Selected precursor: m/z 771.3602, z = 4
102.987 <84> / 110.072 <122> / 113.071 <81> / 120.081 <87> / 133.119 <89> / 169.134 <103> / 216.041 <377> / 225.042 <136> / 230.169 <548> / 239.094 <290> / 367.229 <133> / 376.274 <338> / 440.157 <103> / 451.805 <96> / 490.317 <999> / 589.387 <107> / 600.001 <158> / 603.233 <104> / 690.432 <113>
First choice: [+229.1629]-HM[+15.9949]LGEDDY[+79.9663]TRPPEPVY[+79.9663]STVNK[+229.1629]
Est. probability: 45%
Competing matches: [+229.1629]-HM[+15.9949]LGEDDY[+79.9663]TRPPEPVYS[+79.9663]TVNK[+229.1629] 15%; [+229.1629]-HM[+15.9949]LGEDDY[+79.9663]T[+79.9663]RPPEPVYSTVNK[+229.1629] 10%; [+229.1629]-HM[+15.9949]LGEDDYTRPPEPVY[+79.9663]S[+79.9663]TVNK[+229.1629] 10%; other 20%
Observed mass: 3081.412 Da
Peaks accounted for (best match):
490.317: y_2
230.169: intact tag
216.041: immonium Y(ph)
376.274: y_1
367.229: b_1
110.072: immonium H
690.432: y_4
589.387: y_3
440.157: internal PVY[+79.9663]

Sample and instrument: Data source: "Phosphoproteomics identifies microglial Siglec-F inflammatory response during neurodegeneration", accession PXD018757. The sample originates from Mus musculus. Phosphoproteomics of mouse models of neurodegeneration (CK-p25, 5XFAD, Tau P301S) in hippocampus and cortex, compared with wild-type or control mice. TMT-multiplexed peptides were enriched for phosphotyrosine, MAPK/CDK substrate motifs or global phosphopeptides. Conditions of this sample: method: TMT labelled, phosphopeptide enrichment, LC-MS/MS; extract: phosphotyrosine enrichment. The peptides result from digestion with trypsin. These are HCD spectra.